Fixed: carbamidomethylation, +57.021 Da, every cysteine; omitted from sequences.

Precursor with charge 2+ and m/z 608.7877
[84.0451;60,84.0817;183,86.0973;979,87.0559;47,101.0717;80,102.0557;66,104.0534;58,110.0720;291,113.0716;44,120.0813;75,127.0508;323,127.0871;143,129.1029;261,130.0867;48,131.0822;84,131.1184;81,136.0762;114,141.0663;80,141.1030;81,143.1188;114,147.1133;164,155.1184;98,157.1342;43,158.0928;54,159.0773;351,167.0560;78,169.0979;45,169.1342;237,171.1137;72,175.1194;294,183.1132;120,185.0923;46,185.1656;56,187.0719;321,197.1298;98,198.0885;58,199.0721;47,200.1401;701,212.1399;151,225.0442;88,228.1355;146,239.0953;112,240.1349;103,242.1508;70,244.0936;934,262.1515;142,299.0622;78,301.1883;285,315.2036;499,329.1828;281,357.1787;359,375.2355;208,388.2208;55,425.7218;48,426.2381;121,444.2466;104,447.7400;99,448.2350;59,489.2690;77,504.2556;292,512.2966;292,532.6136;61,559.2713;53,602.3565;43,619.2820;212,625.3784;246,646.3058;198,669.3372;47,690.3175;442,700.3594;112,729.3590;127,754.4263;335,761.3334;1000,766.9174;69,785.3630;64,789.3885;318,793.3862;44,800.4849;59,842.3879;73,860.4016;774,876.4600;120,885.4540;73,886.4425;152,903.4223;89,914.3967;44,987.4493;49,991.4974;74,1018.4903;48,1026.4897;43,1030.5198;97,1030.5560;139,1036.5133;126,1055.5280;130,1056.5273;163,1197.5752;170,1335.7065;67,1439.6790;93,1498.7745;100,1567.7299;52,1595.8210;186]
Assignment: DAGLVN(deam)SDEPAK, confident
Formula: C50H81N13O22 | Calculated mass: 1215.5619 Da | Precursor error: -0.9 ppm | Measured neutral mass: 1215.561 Da
Interpreted peaks: 84.0451 -> imm(E-H2O); 84.0817 -> imm(K-NH3); 86.0973 -> imm(L/I); 102.0557 -> imm(E); 129.1029 -> y1-H2O; 130.0867 -> y1-NH3; 147.1133 -> y1; 159.0773 -> a2; 187.0719 -> b2; 200.1401 -> y2-H2O; 242.1508 -> internal AGL; 244.0936 -> b3; 315.2036 -> y3; 329.1828 -> a4; 357.1787 -> b4; 426.2381 -> y4-H2O; 444.2466 -> y4; 559.2713 -> y5; 646.3058 -> y6; 761.3334 -> y7; 842.3879 -> y8-H2O; 860.4016 -> y8

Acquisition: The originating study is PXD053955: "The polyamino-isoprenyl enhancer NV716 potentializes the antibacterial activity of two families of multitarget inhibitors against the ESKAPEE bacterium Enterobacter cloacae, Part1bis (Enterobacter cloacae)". Species sampled: Enterobacter cloacae. Experimental condition: strain: ATCC 23355; material: cell lysate; extract: streptavidin enrichment of click-labelled proteins. Protease for the digest: trypsin. MS instrument: Q Exactive Plus. Processing: isotope clusters collapsed and converted to charge 1; other peaks left as measured.